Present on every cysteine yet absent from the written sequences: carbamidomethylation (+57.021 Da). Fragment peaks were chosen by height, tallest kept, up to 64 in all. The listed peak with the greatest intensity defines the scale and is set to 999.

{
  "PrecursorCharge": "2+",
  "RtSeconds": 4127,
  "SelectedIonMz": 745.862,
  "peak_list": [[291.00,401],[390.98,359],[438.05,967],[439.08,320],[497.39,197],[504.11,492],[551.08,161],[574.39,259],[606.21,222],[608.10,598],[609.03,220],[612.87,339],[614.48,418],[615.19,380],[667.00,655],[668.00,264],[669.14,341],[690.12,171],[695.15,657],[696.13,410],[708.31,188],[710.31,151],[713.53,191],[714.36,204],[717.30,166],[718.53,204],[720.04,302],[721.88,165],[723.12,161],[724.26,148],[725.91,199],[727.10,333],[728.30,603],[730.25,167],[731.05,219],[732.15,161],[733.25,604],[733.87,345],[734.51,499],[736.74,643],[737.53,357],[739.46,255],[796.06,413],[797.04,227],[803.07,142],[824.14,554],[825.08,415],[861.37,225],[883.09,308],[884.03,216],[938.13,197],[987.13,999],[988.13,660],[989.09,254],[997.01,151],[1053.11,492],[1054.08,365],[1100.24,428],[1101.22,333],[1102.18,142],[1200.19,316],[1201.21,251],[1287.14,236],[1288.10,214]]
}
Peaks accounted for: 291.00: y3 | 438.05: y4 | 551.08: y5 | 608.10: y6 | 695.15: y7 | 824.14: y8 | 987.13: y9 | 1100.24: y10 | 614.48: y11++ | 390.98: b3 | 504.11: b4 | 667.00: b5 | 796.06: b6 | 883.09: b7 | 1053.11: b9 | 1200.19: b10 | 1287.14: b11 | 736.74: precursor-H2O++ | 439.08: y4 isotope | 609.03: y6 isotope | 668.00: b5 isotope | 797.04: b6 isotope | 884.03: b7 isotope | 988.13: y9 isotope | 1054.08: b9 isotope | 1101.22: y10 isotope | 1201.21: b10 isotope | 1288.10: b11 isotope
Leading candidate: DFQLYESGIFSGK - near certain, 99%
Theoretical neutral mass: 1489.7089 Da
Bonds covered: 10 of 12
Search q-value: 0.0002
Neutral mass: 1489.709 Da

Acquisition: For digestion, trypsin was used. Ion dissociation was performed by CID. MS2 resolution: low (0.5 m/z tolerance).